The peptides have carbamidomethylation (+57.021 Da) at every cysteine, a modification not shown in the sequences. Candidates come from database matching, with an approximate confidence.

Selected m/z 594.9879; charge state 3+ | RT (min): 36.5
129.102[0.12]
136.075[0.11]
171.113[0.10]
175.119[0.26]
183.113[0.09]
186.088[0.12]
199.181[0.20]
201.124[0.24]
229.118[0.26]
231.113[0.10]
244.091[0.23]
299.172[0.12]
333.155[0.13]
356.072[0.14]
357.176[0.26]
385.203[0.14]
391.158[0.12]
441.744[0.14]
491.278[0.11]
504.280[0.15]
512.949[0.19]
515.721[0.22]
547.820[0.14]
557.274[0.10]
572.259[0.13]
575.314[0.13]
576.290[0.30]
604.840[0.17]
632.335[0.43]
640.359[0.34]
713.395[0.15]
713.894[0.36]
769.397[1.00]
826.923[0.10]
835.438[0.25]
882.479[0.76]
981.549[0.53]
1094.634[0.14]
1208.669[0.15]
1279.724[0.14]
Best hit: IDQFANLVLHQTVER - firm, 99%
Molecular formula: C79H127N23O24
Calculated monoisotopic mass: 1781.9424 Da
Mass error: -0.3 ppm
Intensity explained: 78%
Observed mass: 1781.942 Da
Explained peaks: 175.119 [y1]; 186.088 [int(AN)]; 201.124 [a2]; 229.118 [b2]; 244.091 [int(DQ)]; 299.172 [int(ANL)]; 333.155 [int(FAN)]; 357.176 [b3]; 385.203 [y6(2+)]; 391.158 [int(DQF)]; 441.744 [y7(2+)]; 491.278 [y8(2+)]; 504.280 [y4]; 547.820 [y9(2+)]; 557.274 [b5-H2O]; 604.840 [y10(2+)]; 632.335 [y5]; 640.359 [y11(2+)]; 713.894 [y12(2+)]; 769.397 [y6]; 826.923 [y14-NH3(2+)]; 835.438 [y14(2+)]; 882.479 [y7]; 981.549 [y8]; 1094.634 [y9]; 1208.669 [y10]; 1279.724 [y11]

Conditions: The sample was sourced from Homo sapiens. Sample details: run type: fraction series; strain: Hep3B; material: cells; health: hepatocellular carcinoma; method: Q Exactive, data-dependent LC-MS/MS; fraction: fraction 13. Method used for fragmentation: HCD.